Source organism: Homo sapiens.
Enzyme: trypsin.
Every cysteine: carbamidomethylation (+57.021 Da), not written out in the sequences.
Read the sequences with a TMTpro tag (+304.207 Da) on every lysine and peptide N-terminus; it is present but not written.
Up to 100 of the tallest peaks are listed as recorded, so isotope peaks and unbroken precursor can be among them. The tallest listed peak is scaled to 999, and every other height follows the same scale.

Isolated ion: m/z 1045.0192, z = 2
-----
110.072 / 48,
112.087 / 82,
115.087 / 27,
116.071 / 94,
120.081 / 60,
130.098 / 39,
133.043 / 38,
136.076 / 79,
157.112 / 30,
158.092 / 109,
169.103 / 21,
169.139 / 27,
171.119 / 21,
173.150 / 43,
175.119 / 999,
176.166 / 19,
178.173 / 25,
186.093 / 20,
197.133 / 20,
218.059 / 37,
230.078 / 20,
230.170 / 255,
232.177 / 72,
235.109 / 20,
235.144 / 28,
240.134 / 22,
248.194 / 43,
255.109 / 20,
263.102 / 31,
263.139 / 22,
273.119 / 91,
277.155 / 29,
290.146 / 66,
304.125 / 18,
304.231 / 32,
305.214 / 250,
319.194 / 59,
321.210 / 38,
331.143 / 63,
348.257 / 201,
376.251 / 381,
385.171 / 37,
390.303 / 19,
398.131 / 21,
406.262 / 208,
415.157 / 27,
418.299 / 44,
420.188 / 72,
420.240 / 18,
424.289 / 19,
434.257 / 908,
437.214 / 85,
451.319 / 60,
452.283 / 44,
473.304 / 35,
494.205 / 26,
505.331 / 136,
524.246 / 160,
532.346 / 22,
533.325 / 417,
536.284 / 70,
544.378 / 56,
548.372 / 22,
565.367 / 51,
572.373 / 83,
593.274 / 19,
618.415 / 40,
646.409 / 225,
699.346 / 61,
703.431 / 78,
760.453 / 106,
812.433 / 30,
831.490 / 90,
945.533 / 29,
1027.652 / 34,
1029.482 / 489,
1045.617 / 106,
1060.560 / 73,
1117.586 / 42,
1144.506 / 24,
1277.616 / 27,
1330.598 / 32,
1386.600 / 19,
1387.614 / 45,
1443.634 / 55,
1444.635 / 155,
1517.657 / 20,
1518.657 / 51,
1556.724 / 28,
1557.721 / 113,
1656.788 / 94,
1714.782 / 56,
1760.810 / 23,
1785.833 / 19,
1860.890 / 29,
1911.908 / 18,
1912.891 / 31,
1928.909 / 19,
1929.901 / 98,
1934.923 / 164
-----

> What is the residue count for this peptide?
The peptide is 16 residues long.

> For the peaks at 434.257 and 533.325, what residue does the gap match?
A difference of 99.068 is observed; it matches valine (V), residue mass 99.068.

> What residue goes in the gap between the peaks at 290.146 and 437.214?
Delta = 147.068; match: phenylalanine (F) (residue mass 147.068).

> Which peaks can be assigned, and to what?
175.119 (y(1)); 290.146 (y(2)); 437.214 (y(3)); 536.284 (y(4)); 699.346 (y(5)); 812.433 (y(6)); 1029.482 (y(8)); 1144.506 (y(9)); 1386.600 (y(12)); 1443.634 (y(13)); 1556.724 (y(14)); 434.257 (b(1)); 533.325 (b(2)); 646.409 (b(3)); 703.431 (b(4)); 760.453 (b(5)); 831.490 (b(6)); 945.533 (b(7)); 1060.560 (b(8)); 1117.586 (b(9)); 1277.616 (b(10)); 158.092 (y(1)-NH3); 273.119 (y(2)-NH3); 420.188 (y(3)-NH3); 406.262 (a(1)); 505.331 (a(2)); 618.415 (a(3)); 218.059 (int(GC)); 230.078 (int(ND)); 235.109 (int(FD-CO)); 235.144 (int(YV-CO)); 263.102 (int(FD)); 263.139 (int(YV)); 277.155 (int(LY)); 331.143 (int(GCL)); 494.205 (int(GCLY)); 112.087 (immonium R-NH3); 120.081 (immonium F); 133.043 (immonium C(cam)); 136.076 (immonium Y); 305.214 (whole tag)

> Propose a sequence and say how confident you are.
EVLGGANDGCLYVFDR
Estimated probability: 99%
Alternative assignments: none